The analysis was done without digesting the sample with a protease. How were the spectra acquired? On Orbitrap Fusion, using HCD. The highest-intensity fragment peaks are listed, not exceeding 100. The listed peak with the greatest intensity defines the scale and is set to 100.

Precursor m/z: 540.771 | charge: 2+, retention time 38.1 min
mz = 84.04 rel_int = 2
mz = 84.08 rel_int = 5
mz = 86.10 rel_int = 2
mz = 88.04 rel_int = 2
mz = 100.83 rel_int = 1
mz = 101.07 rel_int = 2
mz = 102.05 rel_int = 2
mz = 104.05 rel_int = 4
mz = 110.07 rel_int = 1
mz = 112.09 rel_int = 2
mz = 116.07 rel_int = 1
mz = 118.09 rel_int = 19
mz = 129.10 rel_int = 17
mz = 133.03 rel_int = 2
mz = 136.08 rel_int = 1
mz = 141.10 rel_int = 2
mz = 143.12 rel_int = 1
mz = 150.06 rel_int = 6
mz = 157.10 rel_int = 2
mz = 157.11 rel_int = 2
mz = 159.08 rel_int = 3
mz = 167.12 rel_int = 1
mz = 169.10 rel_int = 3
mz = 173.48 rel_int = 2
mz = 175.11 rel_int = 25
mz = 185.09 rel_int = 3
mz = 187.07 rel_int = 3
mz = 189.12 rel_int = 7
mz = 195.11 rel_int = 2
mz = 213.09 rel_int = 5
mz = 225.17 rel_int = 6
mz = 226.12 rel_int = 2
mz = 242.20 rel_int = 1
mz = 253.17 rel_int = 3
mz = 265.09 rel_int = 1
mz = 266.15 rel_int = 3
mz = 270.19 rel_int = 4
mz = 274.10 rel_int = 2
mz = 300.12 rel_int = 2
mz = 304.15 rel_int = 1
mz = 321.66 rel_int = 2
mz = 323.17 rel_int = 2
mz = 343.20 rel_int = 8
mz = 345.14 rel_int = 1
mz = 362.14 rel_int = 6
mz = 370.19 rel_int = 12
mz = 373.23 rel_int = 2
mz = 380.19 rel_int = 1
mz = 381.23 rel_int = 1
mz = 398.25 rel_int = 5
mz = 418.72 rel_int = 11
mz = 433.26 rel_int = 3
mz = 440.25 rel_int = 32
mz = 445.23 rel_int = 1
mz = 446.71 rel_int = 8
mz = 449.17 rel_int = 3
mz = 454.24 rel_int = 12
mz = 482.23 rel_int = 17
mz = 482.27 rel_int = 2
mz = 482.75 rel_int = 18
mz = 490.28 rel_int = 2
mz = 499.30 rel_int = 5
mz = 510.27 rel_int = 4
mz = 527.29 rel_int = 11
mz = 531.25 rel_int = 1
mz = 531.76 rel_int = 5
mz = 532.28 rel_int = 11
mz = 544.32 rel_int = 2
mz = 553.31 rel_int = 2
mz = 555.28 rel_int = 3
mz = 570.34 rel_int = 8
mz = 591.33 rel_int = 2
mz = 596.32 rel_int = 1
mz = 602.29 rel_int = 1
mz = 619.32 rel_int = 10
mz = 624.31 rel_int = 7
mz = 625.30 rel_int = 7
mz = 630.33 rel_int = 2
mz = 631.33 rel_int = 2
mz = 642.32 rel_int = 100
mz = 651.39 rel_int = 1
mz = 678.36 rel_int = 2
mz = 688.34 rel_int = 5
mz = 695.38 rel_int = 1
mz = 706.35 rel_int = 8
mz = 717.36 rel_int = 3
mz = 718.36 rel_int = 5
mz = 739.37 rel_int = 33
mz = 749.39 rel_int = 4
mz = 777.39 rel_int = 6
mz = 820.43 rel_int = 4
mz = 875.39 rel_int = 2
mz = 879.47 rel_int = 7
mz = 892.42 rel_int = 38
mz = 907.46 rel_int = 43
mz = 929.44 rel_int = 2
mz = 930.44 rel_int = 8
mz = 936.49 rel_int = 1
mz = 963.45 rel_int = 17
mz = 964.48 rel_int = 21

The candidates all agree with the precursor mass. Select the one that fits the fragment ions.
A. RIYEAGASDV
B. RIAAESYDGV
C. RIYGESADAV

C, which is RIYGESADAV.

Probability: 99%
Labelled peaks: {"y(1)+": 118.09, "y(2)+": 189.12, "y(3)+": 304.15, "b(2)+": 270.19, "b(3)+": 433.26, "b(4)+": 490.28, "b(5)+": 619.32, "b(6)+": 706.35, "b(7)+": 777.39, "b(8)+": 892.42, "b(8)++": 446.71, "b(9)+": 963.45, "b(9)++": 482.23, "b(2)-NH3+": 253.17, "b(5)-NH3+": 602.29, "b(6)-H2O+": 688.34, "b(7)-H2O++": 380.19, "b(8)-NH3+": 875.39, "a(2)+": 242.20, "a(5)+": 591.33, "a(6)+": 678.36, "a(7)+": 749.39, "precursor-H2O++": 531.76, "internal GES": 274.10, "internal GESA": 345.14, "immonium E-H2O": 84.04, "immonium L/I": 86.10, "immonium D": 88.04, "immonium E": 102.05, "immonium R-NH3": 112.09, "immonium Y": 136.08}
Probably co-isolated: RLQEDPPAGV (2+, m/z 541.29): y(2)+ 175.11, y(4)+ 343.20, b(3)+ 398.25, y(5)+ 440.25, b(4)+ 527.29, y(6)+ 555.28, b(5)+ 642.32, b(6)+ 739.37, b(8)+ 907.46, b(9)+ 964.48